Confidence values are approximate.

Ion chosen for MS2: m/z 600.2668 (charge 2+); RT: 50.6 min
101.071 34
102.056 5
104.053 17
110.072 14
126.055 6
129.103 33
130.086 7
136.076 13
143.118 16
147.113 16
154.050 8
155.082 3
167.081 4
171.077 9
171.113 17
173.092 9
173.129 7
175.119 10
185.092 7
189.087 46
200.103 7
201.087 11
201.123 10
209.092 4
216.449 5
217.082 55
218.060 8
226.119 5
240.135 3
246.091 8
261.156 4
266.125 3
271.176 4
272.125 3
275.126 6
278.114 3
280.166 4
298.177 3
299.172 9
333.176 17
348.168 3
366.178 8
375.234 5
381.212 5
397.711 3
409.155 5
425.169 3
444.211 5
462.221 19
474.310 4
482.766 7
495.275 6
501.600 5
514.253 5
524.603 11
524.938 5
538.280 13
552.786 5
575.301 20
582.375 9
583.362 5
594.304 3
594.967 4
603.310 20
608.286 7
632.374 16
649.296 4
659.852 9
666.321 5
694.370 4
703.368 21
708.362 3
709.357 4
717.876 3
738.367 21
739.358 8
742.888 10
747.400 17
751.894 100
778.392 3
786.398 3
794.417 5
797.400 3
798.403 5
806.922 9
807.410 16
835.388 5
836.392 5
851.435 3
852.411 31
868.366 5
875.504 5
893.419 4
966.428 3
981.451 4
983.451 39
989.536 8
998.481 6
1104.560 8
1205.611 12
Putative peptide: SEMNYIEGEK, probability 0.99
Modifications: none | Elemental formula: C50H78N12O20S | Monoisotopic mass: 1198.5176 Da | Matched intensity: 34% | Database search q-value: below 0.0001
Ion assignments: 147.113 is y1; 333.176 is y3; 462.221 is y4; 575.301 is y5; 738.367 is y6; 852.411 is y7; 983.451 is y8; 217.082 is b2; 129.103 is y1-H2O; 130.086 is y1-NH3; 444.211 is y4-H2O; 835.388 is y7-NH3; 966.428 is y8-NH3; 189.087 is a2; 409.155 is internal MNY; 102.056 is immonium E; 104.053 is immonium M; 136.076 is immonium Y; 836.392 is y7-NH3 13C
Likely co-fragmented peptide: VAQPSITDNKDGTVTVR, charge 3, m/z 600.99; its peaks: 171.113 is b2; 175.119 is y1; 299.172 is b3; 375.234 is y3; 632.374 is y6; 747.400 is y7; 989.536 is y9; 1104.560 is y10; 1205.611 is y11

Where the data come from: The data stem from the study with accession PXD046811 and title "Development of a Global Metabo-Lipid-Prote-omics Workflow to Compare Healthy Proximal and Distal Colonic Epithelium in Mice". The sample under study is from Mus musculus. Sample conditions: genotype: wild type; health: healthy. The digesting enzyme was trypsin. Instrument used: Q Exactive HF-X. Fragmentation used: HCD.